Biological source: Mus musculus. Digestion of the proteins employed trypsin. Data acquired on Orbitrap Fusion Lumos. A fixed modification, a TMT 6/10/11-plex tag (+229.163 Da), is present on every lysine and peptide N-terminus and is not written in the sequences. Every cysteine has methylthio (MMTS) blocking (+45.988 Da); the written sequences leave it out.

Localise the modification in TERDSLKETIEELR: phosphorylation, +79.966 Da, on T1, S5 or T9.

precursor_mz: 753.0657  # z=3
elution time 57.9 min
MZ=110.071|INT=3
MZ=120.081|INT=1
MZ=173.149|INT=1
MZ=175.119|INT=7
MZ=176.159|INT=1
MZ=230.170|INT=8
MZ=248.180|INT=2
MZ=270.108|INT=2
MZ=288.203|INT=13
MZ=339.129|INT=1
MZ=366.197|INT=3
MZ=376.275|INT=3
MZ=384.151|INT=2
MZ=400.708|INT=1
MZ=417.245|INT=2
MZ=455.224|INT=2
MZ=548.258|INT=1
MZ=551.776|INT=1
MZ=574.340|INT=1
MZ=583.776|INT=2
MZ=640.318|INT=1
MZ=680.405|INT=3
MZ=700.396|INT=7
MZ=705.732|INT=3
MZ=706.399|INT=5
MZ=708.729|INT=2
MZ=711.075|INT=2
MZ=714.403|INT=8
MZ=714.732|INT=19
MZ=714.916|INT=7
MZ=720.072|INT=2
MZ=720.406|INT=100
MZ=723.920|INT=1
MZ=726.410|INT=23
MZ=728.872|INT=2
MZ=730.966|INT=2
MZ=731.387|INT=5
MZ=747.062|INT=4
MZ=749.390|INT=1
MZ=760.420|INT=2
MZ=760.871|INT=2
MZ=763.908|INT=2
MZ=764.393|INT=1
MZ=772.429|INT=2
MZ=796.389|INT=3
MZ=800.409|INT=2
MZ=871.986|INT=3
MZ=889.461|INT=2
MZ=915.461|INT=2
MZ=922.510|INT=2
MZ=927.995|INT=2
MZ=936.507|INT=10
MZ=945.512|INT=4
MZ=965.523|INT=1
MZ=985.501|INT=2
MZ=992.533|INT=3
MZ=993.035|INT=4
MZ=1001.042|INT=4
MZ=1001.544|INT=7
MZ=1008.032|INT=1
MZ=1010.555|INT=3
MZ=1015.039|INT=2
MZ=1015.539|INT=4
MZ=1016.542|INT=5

The ion evidence from b(4)²⁺ at 366.197, b(4) at 731.387 and y(10)²⁺ at 763.908 matches a modified S5 and not a modification on T1. Localization to S5 is in line with y(9)²⁺ at 680.405, y(6) at 760.420 and y(7) at 889.461; localization to T9 is not. The site of modification is S5; the peptide is TERDS[Phospho]LKETIEELR.

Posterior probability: 0.99
Labelled peaks: y(1) at 175.119, y(2) at 288.203, y(3) at 417.245, y(6) at 760.420, y(7) at 889.461, y(9)²⁺ at 680.405, y(10)²⁺ at 763.908, b(4) at 731.387, b(4)²⁺ at 366.197, b(8)²⁺ at 749.390, b(12)²⁺ at 985.501, y(10)-H3PO4²⁺ at 714.916, y(11)-H3PO4²⁺ at 772.429, b(5)-H3PO4 at 800.409, b(5)-H3PO4²⁺ at 400.708, b(8)-H3PO4²⁺ at 700.396, b(11)-H3PO4²⁺ at 871.986, b(12)-H3PO4²⁺ at 936.507, precursor-H3PO4³⁺ at 720.406, precursor-H2O³⁺ at 747.062, intact tag at 230.170